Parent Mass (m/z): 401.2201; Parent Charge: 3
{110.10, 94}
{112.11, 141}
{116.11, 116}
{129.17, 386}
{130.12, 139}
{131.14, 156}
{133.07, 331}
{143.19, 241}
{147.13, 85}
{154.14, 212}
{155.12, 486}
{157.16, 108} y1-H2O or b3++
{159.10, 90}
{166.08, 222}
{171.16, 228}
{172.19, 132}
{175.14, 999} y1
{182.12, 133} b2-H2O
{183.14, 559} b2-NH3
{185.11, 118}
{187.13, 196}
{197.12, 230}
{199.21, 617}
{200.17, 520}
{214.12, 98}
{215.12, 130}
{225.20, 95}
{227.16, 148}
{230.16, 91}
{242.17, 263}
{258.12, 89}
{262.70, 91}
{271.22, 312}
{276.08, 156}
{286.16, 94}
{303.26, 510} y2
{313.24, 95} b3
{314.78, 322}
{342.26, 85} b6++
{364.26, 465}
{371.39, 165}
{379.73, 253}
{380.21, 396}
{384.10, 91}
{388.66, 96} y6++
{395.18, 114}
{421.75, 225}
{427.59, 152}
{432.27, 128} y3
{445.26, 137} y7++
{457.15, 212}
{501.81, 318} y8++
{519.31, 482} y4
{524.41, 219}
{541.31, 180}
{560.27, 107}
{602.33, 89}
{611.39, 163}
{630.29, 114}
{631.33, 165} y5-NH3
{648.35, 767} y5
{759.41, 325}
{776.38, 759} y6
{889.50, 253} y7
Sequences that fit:
1. AQLLQESEKR (prob. 0.99)
PTMs: none | Molecular formula: C50H88N16O18 | Theoretical neutral mass: 1200.6463 Da | Intensity explained: 36% | Residues whose order the peaks leave open: A1-Q2

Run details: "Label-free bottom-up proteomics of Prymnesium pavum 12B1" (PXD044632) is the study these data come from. Sample species: Prymnesium parvum. Sample conditions: strain: 12B1; material: lyophilized cell pellet; extract: tryptic peptides (urea/SDS lysate). Digestion enzyme: trypsin. Setup: Orbitrap Fusion, HCD. Fragment tolerance: 0.5 m/z.